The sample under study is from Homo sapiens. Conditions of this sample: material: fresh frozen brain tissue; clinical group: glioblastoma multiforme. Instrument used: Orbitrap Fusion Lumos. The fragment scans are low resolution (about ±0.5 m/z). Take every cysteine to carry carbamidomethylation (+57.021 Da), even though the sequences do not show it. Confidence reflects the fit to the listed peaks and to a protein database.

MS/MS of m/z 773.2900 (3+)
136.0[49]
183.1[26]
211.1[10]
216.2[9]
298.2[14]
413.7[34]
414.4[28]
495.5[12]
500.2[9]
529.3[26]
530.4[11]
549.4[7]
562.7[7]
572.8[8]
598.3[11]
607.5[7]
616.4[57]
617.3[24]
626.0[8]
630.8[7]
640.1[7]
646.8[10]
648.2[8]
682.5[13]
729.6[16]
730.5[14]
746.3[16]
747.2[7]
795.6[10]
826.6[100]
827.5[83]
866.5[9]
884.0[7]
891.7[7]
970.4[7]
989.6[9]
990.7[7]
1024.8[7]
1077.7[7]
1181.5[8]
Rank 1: none found
Precursor neutral mass: 2316.848 Da